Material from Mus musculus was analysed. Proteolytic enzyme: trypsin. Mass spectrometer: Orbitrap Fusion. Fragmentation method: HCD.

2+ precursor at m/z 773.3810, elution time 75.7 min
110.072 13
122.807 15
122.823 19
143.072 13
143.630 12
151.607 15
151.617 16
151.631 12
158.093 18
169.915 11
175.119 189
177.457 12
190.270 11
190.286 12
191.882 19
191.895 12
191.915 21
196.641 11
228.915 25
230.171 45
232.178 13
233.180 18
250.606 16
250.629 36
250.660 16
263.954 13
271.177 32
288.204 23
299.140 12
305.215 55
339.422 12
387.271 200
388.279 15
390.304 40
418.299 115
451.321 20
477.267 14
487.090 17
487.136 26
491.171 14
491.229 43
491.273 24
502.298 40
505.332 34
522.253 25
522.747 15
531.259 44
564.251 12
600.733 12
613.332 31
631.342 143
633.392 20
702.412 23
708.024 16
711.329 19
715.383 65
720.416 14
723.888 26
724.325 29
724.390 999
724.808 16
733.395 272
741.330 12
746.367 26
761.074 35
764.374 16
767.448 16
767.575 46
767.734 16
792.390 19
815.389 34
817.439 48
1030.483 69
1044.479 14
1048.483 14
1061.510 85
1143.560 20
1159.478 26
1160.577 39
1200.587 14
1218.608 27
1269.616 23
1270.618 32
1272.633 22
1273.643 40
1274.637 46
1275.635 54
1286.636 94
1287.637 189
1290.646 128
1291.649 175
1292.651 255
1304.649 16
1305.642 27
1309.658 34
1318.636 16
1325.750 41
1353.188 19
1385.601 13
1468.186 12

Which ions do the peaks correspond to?
724.390 parent-H3PO4++; 387.271 y3; 175.119 y1; 631.342 y5; 418.299 b1; 1061.510 b7-H3PO4; 1030.483 y9-H3PO4; 305.215 cleaved tag; 817.439 b5-H3PO4; 390.304 a1; 502.298 y4; 1160.577 b8-H3PO4; 505.332 b2; 815.389 y7-H3PO4; 271.177 y2-NH3; 613.332 y5-H2O; 1159.478 b7; 746.367 y6; 702.412 b4-H3PO4; 288.204 y2; 633.392 b3; 158.093 y1-NH3; 764.374 parent-H2O++

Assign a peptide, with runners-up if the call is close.
  (+304.21)-LSQS(+79.97)DEDVIR 0.99

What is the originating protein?
WD repeat-containing protein 26 (Wdr26, Q8C6G8), residues 100 to 109.

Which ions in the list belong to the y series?
y1, y2, y3, y4, y5 and y6.

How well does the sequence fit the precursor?
The expected m/z is 773.3777, making the error +4.3 ppm.